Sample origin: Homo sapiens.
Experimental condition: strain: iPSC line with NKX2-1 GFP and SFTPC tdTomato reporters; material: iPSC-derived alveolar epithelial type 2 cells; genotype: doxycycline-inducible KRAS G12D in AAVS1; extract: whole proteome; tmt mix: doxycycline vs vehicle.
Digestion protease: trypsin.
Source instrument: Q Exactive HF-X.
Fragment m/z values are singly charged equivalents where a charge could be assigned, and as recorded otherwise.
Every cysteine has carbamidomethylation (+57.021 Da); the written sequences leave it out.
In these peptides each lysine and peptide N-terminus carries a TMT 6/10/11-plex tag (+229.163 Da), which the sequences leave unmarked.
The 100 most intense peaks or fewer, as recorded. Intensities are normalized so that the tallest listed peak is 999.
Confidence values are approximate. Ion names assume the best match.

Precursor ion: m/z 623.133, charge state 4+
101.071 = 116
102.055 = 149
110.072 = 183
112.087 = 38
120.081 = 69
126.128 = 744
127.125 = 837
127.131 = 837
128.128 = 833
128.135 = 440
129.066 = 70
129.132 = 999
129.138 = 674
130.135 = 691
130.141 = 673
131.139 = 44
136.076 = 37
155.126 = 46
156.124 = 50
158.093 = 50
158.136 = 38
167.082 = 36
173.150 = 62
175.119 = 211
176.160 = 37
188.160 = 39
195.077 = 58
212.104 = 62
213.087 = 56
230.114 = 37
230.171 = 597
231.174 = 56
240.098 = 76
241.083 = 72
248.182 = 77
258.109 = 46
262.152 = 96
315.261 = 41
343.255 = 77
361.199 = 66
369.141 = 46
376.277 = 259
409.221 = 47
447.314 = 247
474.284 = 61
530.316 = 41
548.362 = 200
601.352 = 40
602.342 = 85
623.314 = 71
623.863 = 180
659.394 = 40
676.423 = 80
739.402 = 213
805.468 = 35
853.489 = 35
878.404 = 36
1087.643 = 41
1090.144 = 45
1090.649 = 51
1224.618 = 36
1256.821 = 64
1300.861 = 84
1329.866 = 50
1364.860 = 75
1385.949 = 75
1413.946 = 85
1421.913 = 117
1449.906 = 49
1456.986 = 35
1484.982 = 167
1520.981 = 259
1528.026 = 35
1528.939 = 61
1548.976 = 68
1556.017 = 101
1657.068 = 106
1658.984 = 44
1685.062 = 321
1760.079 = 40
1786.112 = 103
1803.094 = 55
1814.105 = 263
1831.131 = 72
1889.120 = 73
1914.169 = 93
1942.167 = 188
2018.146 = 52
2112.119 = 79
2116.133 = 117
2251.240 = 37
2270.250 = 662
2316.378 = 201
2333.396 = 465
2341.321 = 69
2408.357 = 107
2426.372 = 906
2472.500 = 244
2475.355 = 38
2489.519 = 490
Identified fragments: 101.071 Q immonium, 102.055 E immonium, 126.128 reporter, 127.125 reporter, 127.131 reporter, 128.128 reporter, 128.135 reporter, 129.132 reporter, 129.138 reporter, 130.135 reporter, 130.141 reporter, 131.139 reporter, 230.171 intact tag, 231.174 intact tag iso1, 315.261 a1+, 343.255 b1+, 376.277 y1+, 447.314 y2+, 548.362 y3+, 601.352 int. EKN, 659.394 y4-NH3+, 676.423 y4+, 805.468 y5+, 1300.861 b5+, 1385.949 a6+, 1413.946 b6+, 1456.986 a7+, 1484.982 b7+, 1528.026 a8+, 1556.017 b8+, 1657.068 a9+, 1685.062 b9+, 1786.112 a10+, 1814.105 b10+, 1914.169 a11+, 1942.167 b11+, 2489.519 precursor+
Proposed peptide: LEKNKIAAEEQTAK, 99%
Formula: C99[13C]16H197N23[15N]4O32; Calculated mass: 2488.5036 Da; Share of listed intensity explained: 62%; Bonds covered: 10 of 13; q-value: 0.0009; Organism: Homo sapiens; Neutral mass: 2488.503 Da